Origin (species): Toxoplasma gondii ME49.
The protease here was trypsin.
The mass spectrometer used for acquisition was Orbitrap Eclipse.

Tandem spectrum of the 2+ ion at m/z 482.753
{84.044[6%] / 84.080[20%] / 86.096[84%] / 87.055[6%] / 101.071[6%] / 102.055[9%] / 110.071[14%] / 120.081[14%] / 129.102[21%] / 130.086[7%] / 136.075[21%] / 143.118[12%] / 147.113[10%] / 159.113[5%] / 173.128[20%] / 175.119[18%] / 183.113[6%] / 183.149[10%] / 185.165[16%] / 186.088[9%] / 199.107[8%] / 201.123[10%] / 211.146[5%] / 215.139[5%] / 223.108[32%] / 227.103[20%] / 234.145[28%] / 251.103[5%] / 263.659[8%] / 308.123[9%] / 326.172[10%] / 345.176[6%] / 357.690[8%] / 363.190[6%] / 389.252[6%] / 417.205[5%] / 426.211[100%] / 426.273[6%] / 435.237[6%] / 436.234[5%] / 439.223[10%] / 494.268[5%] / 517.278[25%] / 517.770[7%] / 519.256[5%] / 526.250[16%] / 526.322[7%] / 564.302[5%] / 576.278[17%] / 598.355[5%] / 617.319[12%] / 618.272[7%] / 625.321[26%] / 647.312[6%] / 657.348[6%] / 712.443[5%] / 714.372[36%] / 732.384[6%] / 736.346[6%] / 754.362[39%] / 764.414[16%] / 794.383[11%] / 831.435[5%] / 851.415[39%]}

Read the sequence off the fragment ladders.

The precursor is at m/z 482.753, its charge is 2+, and its neutral mass is 963.491 Da.

We read the y series from the C-terminus, starting from water plus a proton (19.018):
y1 147.113: +128.095 = K
y2 234.145: +87.032 = S
y3 363.190: +129.045 = E
y4 526.250: +163.060 = Y
y5 625.321: +99.071 = V
y6 754.362: +129.041 = E
y7 851.415: +97.053 = P
Remainder from the last y ion to MH+: 113.08 = L/I

The peptide comes out as LPEVYESK, calculated mass 963.491 Da. The masses do not tell L from I, so that choice is not read from the ladders.

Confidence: near certain
Peak labels:
ion	m/z
y7++	426.211
imm L/I	86.096
y6+	754.362
y7+	851.415
y2+	234.145
y5+	625.321
imm Y	136.075
y1-H2O+	129.102
internal-PE	227.103
imm K-NH3	84.080
y4+	526.250
a2+	183.149
internal-PEV	326.172
y1+	147.113
imm E	102.055
internal-PE-CO	199.107
y1-NH3+	130.086
y6-H2O+	736.346
y3+	363.190
imm E-H2O	84.044
y3-H2O+	345.176
b2+	211.146
y7-H2O++	417.205